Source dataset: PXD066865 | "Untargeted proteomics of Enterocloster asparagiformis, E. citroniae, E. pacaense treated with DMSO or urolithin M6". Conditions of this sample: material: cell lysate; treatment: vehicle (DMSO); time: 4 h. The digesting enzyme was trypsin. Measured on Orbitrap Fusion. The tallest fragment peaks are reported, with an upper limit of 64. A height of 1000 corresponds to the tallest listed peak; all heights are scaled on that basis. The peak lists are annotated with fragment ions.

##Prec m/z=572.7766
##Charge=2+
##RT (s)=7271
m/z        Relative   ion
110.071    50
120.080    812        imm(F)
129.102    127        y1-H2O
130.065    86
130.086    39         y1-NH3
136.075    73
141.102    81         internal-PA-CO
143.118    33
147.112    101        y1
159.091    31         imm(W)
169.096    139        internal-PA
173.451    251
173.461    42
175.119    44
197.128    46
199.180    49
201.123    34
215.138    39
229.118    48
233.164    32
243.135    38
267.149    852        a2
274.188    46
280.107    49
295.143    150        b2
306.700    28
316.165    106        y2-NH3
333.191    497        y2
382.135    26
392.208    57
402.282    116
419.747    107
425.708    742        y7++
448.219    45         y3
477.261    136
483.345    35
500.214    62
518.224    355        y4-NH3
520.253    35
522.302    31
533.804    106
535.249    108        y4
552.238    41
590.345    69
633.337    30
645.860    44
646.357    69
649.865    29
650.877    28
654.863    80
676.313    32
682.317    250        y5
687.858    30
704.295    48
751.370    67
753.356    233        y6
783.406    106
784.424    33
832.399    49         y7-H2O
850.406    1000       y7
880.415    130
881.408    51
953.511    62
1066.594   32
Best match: FFPAFSDWK
Confidence: 99%
Close rivals: none found
Modifications: none
Chemical formula: C59H73N11O13
Calculated monoisotopic mass: 1143.5389 Da
Precursor mass error: -0.2 ppm
Intensity explained: 68%
Cleavages seen: 7 of 8
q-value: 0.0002
Neutral mass: 1143.539 Da
Residues whose order the peaks leave open: none